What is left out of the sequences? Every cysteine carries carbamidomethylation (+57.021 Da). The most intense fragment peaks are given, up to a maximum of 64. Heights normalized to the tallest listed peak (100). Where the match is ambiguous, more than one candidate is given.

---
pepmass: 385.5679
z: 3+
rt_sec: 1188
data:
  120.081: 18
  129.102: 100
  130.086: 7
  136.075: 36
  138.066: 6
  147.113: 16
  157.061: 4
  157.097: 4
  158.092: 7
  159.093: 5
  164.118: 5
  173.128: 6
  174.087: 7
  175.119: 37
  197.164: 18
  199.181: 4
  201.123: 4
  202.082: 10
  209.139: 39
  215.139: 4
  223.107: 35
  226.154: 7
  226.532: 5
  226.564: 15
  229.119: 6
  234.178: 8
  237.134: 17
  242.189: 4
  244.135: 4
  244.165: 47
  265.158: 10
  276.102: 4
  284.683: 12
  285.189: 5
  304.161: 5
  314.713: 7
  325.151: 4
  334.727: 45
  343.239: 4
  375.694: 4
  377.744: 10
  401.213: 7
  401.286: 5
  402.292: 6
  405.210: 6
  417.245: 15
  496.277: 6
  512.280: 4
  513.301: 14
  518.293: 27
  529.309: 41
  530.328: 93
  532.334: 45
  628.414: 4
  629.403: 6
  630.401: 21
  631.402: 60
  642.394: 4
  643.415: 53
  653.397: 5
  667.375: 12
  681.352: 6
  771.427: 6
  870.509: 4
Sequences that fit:
- KGVVEIPREK, probability 0.90
Elemental formula: C51H91N15O15
Calculated monoisotopic mass: 1153.6819 Da
Mass error: -0.0 ppm
Share of listed intensity explained: 21%
Taxon: Fervidobacterium pennivorans
Order taken from the database: K1-V3, P7-E9
Fragment assignments: y1-H2O = 129.102; y4 = 529.309; y1 = 147.113; b5 = 513.301; y4 2+ = 265.158; y1-NH3 = 130.086; b5-NH3 = 496.277; y6 = 771.427; b3 = 285.189; y7 = 870.509; y5 = 642.394; y4-NH3 = 512.280

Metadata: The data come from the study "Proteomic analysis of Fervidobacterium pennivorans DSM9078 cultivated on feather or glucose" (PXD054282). Sampled organism(s): Fervidobacterium pennivorans DSM 9078. Recorded for this sample: strain: DSM 9078; genome: CP003260. Peptides were generated by digestion with trypsin. The measurements were made on Orbitrap Exploris 480.